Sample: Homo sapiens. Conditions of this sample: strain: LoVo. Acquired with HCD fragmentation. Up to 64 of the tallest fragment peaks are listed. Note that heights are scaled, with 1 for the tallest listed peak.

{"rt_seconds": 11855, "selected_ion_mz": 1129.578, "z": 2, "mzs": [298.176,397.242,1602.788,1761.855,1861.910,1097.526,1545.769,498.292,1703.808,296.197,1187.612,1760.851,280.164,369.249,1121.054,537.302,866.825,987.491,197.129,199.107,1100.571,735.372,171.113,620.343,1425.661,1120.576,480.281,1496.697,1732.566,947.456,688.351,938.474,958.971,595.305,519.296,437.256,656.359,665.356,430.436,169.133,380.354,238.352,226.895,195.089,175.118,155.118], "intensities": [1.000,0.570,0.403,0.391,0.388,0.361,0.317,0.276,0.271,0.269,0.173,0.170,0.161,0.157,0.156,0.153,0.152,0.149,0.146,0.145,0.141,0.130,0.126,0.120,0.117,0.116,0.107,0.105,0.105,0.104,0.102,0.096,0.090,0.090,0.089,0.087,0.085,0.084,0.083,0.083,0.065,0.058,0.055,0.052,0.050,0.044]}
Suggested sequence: TPVVTGTGPNFSLGELQGHLAY
Probability correct: 0.99
Could also be: none close
PTMs: none | Explained intensity: 66% | Bond coverage: 9 of 21 | Source protein: Nuclear factor 1 C-type (NFIC, P08651) | Organism: Homo sapiens | Residues the ladder does not order: T1-P2, G6-T7, P9-F11, G14-Y22
Peak identities:
987.491  y9
1100.571  y10
1187.612  y11
1545.769  y14
1602.788  y15
1760.851  y17
1861.910  y18
199.107  b2
298.176  b3
397.242  b4
498.292  b5
656.359  b7
280.164  b3-H2O
480.281  b5-H2O
537.302  b6-H2O
938.474  b19-NH3^2
171.113  a2
369.249  a4
1120.576  precursor-H2O^2
1121.054  precursor-NH3^2
169.133  int(PV-CO)
195.089  int(GH)
197.129  int(PV)
296.197  int(PVV)